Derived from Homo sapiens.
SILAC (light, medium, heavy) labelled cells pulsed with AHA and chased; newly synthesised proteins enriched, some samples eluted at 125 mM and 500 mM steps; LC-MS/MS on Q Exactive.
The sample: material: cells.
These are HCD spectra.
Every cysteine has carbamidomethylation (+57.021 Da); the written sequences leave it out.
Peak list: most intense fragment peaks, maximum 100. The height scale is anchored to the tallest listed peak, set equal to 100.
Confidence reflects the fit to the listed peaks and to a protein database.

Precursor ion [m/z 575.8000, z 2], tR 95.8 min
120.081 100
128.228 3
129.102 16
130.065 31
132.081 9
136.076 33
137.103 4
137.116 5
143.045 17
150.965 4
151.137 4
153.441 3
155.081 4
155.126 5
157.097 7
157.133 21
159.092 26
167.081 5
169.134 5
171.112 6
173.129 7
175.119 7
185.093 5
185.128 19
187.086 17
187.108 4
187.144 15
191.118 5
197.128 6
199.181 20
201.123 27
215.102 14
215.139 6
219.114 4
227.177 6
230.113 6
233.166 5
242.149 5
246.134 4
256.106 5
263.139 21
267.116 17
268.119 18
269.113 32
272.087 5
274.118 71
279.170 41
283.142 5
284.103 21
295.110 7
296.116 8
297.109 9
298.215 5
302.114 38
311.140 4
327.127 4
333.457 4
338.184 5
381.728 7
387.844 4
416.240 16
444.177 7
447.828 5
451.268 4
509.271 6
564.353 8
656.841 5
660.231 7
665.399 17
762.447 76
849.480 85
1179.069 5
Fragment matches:
y1 175.119
y3 451.268
y4 564.353
y5 665.399
y6 762.447
y6 2+ 381.728
y7 849.480
b2 302.114
y7-H2O 2+ 416.240
y8-H2O 2+ 509.271
b2-H2O 284.103
a2 274.118
imm. Y 136.076
imm. W 159.092
Candidate peptides: {"DWSPTLYIR": "90%"}
Modified residues: none | Monoisotopic mass: 1149.5819 Da | Precursor error: +3.1 ppm | Explained intensity: 39%